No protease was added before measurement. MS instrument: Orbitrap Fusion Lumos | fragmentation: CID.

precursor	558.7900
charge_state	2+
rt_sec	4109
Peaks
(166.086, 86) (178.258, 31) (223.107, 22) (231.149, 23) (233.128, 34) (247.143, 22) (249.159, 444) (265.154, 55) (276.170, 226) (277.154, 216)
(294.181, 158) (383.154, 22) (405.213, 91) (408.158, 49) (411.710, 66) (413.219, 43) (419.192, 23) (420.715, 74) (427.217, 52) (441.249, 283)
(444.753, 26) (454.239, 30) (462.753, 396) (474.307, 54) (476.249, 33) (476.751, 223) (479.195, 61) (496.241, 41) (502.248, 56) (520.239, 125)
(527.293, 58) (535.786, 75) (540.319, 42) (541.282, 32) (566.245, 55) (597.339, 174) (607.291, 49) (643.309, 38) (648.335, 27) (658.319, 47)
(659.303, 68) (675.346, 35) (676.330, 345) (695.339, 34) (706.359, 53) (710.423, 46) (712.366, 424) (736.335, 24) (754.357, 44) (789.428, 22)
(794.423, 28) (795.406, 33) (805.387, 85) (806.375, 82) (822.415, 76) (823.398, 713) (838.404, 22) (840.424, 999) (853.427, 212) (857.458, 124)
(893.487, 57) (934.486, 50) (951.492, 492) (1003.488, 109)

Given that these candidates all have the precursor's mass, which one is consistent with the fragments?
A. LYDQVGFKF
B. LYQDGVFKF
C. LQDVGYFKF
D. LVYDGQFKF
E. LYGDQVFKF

Option B: LYQDGVFKF. The number of matched b and y ions is 14 for A, 17 for B, 9 for C, 9 for D and 13 for E.

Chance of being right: 99%
Identified fragments:
166.086	y1
294.181	y2
441.249	y3
540.319	y4
597.339	y5
712.366	y6
840.424	y7
420.715	y7(2+)
1003.488	y8
502.248	y8(2+)
277.154	b2
405.213	b3
520.239	b4
676.330	b6
823.398	b7
951.492	b8
476.249	b8(2+)
276.170	y2-18
695.339	y6-17
822.415	y7-18
411.710	y7-18(2+)
658.319	b6-18
659.303	b6-17
805.387	b7-18
806.375	b7-17
249.159	a2
648.335	a6
795.406	a7
247.143	internal-VF
419.192	internal-DGVF
Probably mixed in: PYM[+15.9949]AKFVVF (2+, m/z 559.29): y2 265.154, b3 408.158, b4 479.195, b5 607.291, y6 710.423, b6 754.357, b7 853.427, y7 857.458